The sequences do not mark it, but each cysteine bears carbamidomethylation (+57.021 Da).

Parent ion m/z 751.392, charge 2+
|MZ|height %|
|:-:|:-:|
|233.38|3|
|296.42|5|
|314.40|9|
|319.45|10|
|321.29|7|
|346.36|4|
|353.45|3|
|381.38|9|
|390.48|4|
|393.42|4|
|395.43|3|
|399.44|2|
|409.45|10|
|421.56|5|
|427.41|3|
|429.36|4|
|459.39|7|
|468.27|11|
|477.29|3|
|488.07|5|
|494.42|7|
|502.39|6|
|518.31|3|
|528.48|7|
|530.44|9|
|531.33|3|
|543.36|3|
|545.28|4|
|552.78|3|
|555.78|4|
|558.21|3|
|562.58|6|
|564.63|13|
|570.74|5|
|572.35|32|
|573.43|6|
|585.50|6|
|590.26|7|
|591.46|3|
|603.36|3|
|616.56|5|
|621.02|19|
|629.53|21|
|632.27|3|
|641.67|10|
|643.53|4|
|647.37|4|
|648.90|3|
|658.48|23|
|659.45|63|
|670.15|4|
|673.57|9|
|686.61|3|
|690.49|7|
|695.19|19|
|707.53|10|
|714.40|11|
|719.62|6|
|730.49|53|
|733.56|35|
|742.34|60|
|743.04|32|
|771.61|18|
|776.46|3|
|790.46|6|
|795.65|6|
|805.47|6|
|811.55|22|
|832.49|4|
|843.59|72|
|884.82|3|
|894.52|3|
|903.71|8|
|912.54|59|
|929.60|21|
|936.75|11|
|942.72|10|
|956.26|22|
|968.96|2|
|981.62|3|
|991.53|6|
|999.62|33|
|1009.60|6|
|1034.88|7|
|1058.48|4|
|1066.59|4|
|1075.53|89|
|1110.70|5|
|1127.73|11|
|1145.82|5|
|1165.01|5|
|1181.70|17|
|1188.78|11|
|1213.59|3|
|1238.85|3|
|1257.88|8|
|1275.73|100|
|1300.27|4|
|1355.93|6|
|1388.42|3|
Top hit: LLSIYTDDLFSSK 99%
Modifications: none
Theoretical neutral mass: 1500.7712 Da
Backbone bonds with an ion: 8 of 12
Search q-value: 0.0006
Measured neutral mass: 1500.769 Da
Stretches of unproven order: D7-L9, S11-K13
Assigned peaks: 296.42 [b3-H2O], 314.40 [b3], 321.29 [y3], 399.44 [a4], 409.45 [b4-H2O], 427.41 [b4], 468.27 [y4], 572.35 [b5-H2O], 629.53 [y11-H2O²⁺], 673.57 [b6-H2O], 695.19 [y12²⁺], 742.34 [precursor-H2O²⁺], 811.55 [y7], 894.52 [y8-H2O], 912.54 [y8], 1075.53 [y9], 1181.70 [b10], 1188.78 [y10], 1275.73 [y11]

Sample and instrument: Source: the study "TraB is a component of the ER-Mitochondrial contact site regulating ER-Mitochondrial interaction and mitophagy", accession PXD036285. Species of origin: Arabidopsis thaliana. Tandem affinity purification of a tagged ER protein (VAP27-1) from Arabidopsis cell suspension cultures to find interacting proteins, including the mitochondrial TraB family protein. Conditions of this sample: material: cell suspension culture; strain: PSB-D. Cleaved with trypsin. Tandem mass spectra were obtained on LTQ Orbitrap Velos. Expect fragment mass errors of up to 0.5 m/z.